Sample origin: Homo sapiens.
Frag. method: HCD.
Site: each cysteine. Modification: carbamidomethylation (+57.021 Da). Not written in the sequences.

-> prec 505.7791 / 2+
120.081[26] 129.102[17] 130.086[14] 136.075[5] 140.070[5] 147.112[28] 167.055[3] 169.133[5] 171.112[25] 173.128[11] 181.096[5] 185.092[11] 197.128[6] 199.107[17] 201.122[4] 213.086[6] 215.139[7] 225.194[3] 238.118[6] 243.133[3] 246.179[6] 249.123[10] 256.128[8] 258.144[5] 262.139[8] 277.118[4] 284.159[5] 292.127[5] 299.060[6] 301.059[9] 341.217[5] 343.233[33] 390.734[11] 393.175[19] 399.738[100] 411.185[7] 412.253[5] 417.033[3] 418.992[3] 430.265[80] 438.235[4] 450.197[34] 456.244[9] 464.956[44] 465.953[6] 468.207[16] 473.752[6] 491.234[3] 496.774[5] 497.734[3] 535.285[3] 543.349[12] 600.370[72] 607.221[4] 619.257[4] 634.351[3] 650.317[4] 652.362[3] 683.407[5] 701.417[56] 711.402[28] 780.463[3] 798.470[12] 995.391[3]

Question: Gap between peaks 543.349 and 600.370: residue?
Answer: The difference is 57.021, which corresponds to glycine (G), residue mass 57.021.

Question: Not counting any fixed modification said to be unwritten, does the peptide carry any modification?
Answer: Yes. To report: cyclisation to pyroglutamate on the N-terminus.

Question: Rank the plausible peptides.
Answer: (pyro)-QTPTGLSPVK
Confidence: very strong

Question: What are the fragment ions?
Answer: y1+ = 147.112, y2+ = 246.179, y3+ = 343.233, y4+ = 430.265, y5+ = 543.349, y6+ = 600.370, y7+ = 701.417, y8+ = 798.470, y8++ = 399.738, b2+ = 213.086, b4+ = 411.185, b5+ = 468.207, y1-H2O+ = 129.102, y1-NH3+ = 130.086, y4-H2O+ = 412.253, y7-H2O+ = 683.407, y8-H2O+ = 780.463, y8-H2O++ = 390.734, b3-H2O+ = 292.127, b4-H2O+ = 393.175, b5-H2O+ = 450.197, b7-H2O+ = 650.317, a2+ = 185.092, parent-H2O++ = 496.774, int(PV-CO) = 169.133, int(GL) = 171.112, int(LS-CO) = 173.128, int(TP-H2O) = 181.096, int(PV) = 197.128, int(TP) = 199.107, int(LS) = 201.122, int(PTG-H2O) = 238.118, int(PTG) = 256.128, int(GLS) = 258.144, int(SPV) = 284.159, int(PTGLS) = 456.244

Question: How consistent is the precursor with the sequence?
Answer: Referenced to the computed m/z of 505.7795, the error is -0.8 ppm.

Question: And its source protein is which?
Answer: Prostaglandin reductase 3 (PTGR3, Q8N4Q0), residues 276 to 285.

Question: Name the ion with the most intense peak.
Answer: m/z 399.738: y8++, the last 8 residues (PTGLSPVK), charge 2+.